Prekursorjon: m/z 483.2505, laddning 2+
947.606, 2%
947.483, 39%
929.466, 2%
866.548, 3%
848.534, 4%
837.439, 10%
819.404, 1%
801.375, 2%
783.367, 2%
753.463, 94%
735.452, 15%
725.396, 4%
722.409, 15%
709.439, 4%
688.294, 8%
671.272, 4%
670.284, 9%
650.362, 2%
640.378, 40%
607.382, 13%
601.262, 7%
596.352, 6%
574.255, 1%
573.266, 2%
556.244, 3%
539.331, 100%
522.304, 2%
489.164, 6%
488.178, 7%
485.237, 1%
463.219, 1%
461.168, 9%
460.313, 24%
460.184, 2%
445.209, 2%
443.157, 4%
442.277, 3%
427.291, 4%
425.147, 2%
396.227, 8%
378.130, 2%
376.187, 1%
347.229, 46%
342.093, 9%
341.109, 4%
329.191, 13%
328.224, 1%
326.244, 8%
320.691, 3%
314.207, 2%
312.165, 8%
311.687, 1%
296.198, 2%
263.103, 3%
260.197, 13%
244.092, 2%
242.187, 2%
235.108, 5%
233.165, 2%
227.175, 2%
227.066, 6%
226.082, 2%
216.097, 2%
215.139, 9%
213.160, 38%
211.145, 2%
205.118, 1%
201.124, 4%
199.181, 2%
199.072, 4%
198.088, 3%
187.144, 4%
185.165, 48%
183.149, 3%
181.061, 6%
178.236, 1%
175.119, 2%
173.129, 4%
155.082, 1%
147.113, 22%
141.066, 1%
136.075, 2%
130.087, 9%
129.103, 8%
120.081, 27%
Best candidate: QDDFISLK - firm, 99%
Calculated monoisotopic mass: 964.4866 Da; Cleavages seen: 7 of 7; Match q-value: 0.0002; Order not shown by the fragments: none
Peak labels: {"imm(F)": 120.081, "y1-H2O": 129.103, "y1-NH3": 130.087, "y1": 147.113, "a2": 216.097, "b2-H2O": 226.082, "b2-NH3": 227.066, "y2-H2O": 242.187, "b2": 244.092, "y2": 260.197, "internal ISL-H2O": 296.198, "internal ISL": 314.207, "b3-H2O": 341.109, "b3-NH3": 342.093, "y3": 347.229, "internal DFI": 376.187, "internal DDF": 378.130, "y4": 460.313, "internal DFIS": 463.219, "b4-H2O": 488.178, "b4-NH3": 489.164, "b5-H2O": 601.262, "y5": 607.382, "b6-H2O": 688.294, "y6": 722.409, "b7-H2O": 801.375, "y7": 837.439}

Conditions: Species listed for the study: Spodoptera frugiperda and Trichoplusia ni. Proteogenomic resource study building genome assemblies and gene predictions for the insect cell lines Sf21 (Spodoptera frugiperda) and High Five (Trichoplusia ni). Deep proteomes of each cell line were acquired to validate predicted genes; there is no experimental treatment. Experimental condition: strain: High Five; material: cells; extract: tryptic peptides, high pH reversed-phase prefractionated; method: MaxQuant Andromeda peak list, HCD FTMS. The proteins had been digested by trypsin. Multiply charged fragments may be listed at their singly charged m/z, since the data were charge-deconvoluted.